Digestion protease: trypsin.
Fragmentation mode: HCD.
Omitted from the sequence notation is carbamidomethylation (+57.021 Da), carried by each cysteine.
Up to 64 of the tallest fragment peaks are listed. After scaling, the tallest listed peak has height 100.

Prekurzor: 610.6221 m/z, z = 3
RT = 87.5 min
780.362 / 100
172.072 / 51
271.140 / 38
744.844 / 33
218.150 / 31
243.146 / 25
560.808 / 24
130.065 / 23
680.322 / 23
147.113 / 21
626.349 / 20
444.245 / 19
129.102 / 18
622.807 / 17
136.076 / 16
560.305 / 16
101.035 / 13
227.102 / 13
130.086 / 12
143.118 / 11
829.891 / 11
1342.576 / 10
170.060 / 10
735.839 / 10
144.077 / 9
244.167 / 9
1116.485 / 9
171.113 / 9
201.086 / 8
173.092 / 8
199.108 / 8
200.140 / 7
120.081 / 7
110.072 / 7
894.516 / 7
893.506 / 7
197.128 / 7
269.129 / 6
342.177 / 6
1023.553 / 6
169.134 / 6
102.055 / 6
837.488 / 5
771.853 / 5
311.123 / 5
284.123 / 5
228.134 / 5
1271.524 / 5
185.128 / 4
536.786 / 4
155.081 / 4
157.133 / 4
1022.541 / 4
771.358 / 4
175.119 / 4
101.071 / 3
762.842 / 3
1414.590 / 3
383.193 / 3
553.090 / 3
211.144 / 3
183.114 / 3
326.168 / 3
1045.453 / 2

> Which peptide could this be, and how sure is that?
(carb)-GAVAEDGDELRTEPEAK - 99%

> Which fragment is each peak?
101.035 (b1), 102.055 (imm E), 129.102 (y1-H2O), 130.086 (y1-NH3), 143.118 (int AV-CO), 144.077 (a2), 147.113 (y1), 171.113 (int AV), 172.072 (b2), 173.092 (int AE-CO), 199.108 (int EP-CO), 200.140 (y2-H2O), 201.086 (int AE), 218.150 (y2), 227.102 (int EP), 243.146 (a3), 271.140 (b3), 342.177 (b4), 444.245 (y4), 536.786 (y9^2+), 622.807 (y11^2+), 680.322 (y12^2+), 735.839 (y13-H2O^2+), 744.844 (y13^2+), 771.358 (y14-H2O^2+), 771.853 (y14-NH3^2+), 780.362 (y14^2+), 829.891 (y15^2+)

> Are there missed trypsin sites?
Missed sites: 1, after R11.

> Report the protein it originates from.
DNA repair nuclease/redox regulator APEX1 (APEX1, P27695), residues 8 to 24.

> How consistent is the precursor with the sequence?
The mass error is +0.3 ppm, as the calculated m/z is 610.6219.